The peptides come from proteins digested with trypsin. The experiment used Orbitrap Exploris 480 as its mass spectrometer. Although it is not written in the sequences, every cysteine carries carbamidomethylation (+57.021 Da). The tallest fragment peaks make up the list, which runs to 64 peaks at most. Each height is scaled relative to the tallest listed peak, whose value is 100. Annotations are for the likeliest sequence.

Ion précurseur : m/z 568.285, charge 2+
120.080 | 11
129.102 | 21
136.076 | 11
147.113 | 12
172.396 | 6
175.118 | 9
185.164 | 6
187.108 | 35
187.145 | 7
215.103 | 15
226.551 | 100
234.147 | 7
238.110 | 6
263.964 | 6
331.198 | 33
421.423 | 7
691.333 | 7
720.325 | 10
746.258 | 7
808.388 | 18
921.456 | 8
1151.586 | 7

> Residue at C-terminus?
That is lysine (K).

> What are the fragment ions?
147.113 is y1 +K; 234.147 is y2 +S; 331.198 is y3 +P; 808.388 is y7; 921.456 is y8 +L; 215.103 is b2 +DV; 129.102 is y1-H2O; 720.325 is y6-NH3; 187.108 is a2; 136.076 is imm(Y)

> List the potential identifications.
1. DVLAQYDPSK (0.99)

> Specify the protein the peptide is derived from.
Mannosyl-oligosaccharide glucosidase (FOMPIDRAFT_148297, S8EP12, Fomitopsis schrenkii), residues 233 to 242.

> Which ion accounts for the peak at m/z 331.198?
The peak at m/z 331.198 is assigned to y3, which represents the last 3 residues (PSK), charge 1+.

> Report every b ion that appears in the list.
b2.